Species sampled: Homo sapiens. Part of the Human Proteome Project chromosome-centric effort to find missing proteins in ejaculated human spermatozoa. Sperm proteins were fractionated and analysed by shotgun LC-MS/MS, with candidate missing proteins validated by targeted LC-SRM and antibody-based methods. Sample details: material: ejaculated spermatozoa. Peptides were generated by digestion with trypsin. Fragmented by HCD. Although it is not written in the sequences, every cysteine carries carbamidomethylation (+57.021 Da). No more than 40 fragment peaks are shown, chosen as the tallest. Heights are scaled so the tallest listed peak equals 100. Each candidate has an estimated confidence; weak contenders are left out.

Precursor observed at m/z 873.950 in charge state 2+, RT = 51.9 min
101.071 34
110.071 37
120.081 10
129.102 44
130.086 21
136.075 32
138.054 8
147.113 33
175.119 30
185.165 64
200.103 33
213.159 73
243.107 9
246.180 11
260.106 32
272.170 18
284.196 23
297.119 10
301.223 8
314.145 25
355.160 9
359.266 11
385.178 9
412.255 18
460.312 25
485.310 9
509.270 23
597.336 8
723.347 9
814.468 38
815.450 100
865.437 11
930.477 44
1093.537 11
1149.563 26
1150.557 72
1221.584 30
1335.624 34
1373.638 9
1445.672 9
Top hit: VLAQNAGYDPQ(+0.98)ETLVK, firm
PTMs: deamidation on Q11 | Formula: C77H123N19O27 | Monoisotopic mass: 1745.8836 Da | Explained intensity: 69% | Bond coverage: 11 of 15 | Protein match: T-complex protein 1 subunit zeta-2 (CCT6B, Q92526) | Location: 450-465 | Taxon: Homo sapiens | Neutral mass: 1745.885 Da | Order taken from the database: V1-L2, N5-A6, P10-E12
Interpreted peaks: y7 at 815.450; b2 at 213.159; y10 at 1150.557; a2 at 185.165; y8 at 930.477; y1-18 at 129.102; imm Q at 101.071; internal AQ at 200.103; y1 at 147.113; imm Y at 136.075; y4 at 460.312; internal AQN at 314.145; b5-17 at 509.270; b3 at 284.196; y1-17 at 130.086; b4 at 412.255; y9 at 1093.537; y3 at 359.266; precursor-17^2 at 865.437; y2 at 246.180; internal QN at 243.107; y13-18^2 at 723.347; b6 at 597.336